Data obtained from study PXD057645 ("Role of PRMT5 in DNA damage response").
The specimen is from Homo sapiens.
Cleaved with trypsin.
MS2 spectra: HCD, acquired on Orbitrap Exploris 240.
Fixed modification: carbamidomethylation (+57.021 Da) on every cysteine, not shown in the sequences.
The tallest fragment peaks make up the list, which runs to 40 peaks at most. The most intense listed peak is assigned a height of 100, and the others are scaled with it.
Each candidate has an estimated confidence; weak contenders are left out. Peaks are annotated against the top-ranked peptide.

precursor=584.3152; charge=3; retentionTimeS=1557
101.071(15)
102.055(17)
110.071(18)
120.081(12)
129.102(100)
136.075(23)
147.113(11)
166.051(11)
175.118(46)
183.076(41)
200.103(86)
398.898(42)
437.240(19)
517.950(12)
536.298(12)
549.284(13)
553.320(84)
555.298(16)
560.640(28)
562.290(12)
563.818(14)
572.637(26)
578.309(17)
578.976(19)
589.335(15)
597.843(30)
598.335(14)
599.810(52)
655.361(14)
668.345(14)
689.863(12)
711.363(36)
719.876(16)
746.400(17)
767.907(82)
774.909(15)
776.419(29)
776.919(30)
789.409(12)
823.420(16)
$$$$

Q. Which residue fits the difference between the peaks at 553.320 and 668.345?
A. The match is aspartate (D): gap 115.025, residue mass 115.027.

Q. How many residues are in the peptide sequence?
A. Number of residues: 14.

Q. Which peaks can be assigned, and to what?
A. imm Q 101.071, imm E 102.055, imm H 110.071, y1 175.118, b2-17 183.076, b2 200.103, y12^3+ 517.950, y4-17 536.298, y4 553.320, precursor-18^3+ 578.309, y9-17^2+ 589.335, y9^2+ 597.843, b10^2+ 599.810, y10^2+ 655.361, y5 668.345, y11-17^2+ 711.363, y11^2+ 719.876, y12-17^2+ 767.907, y12^2+ 776.419, y12^2+ 13C 776.919

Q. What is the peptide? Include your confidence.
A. AQIEDTLRRDHQLR (99%)